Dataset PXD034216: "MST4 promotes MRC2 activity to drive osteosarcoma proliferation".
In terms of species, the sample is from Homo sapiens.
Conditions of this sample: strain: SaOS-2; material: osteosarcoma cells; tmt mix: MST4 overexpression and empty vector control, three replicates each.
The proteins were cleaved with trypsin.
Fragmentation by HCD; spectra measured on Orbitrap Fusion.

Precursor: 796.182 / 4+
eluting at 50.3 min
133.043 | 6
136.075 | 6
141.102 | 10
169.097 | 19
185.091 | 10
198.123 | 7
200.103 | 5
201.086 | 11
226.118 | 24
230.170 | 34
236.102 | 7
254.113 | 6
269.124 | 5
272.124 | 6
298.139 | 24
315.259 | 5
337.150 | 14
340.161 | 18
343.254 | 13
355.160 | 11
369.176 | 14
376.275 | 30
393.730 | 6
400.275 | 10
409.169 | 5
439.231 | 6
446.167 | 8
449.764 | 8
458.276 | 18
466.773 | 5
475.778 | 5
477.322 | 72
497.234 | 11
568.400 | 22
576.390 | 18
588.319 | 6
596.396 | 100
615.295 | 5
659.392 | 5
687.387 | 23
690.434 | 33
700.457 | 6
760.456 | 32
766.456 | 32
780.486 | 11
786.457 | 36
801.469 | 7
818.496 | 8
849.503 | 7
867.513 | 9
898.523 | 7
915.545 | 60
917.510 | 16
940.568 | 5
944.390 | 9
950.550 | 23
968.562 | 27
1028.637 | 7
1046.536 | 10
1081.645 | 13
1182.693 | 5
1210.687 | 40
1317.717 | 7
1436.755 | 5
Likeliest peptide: [+229.1629]-LGPVPSSTIEPAEAQSASSDLPQNVTK[+229.1629] [99%]
PTMs: a TMT 6/10/11-plex tag on the N-terminus and a TMT 6/10/11-plex tag on K27
Molecular formula: C132[13C]8H231N33[15N]2O48
Intensity explained: 75%
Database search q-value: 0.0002
Order not fixed by the main ion series: P3-V4, P5-S6, P11-A17, S18-D20
Labelled peaks: 141.102 internal PA-CO; 169.097 internal PA; 185.091 internal PS; 198.123 internal PQ-CO; 200.103 internal AQ; 201.086 internal AE; 226.118 internal PQ; 230.170 cleaved tag; 254.113 internal PSS-H2O; 272.124 internal PSS; 298.139 internal EPA; 315.259 a1; 340.161 internal PQN; 343.254 b1; 369.176 internal PAEA; 376.275 y1; 400.275 b2; 439.231 internal PQNV; 449.764 y6-NH3^2+; 458.276 y6^2+; 477.322 y2; 497.234 internal PAEAQ; 568.400 a4; 576.390 y3; 596.396 b4; 615.295 internal PSSTIE; 690.434 y4; 780.486 b6; 801.469 y5-NH3; 818.496 y5; 849.503 b7-H2O; 867.513 b7; 898.523 y6-NH3; 915.545 y6; 940.568 a8; 950.550 b8-H2O; 968.562 b8; 1028.637 y7; 1081.645 b9; 1182.693 a10; 1210.687 b10; 1317.717 y10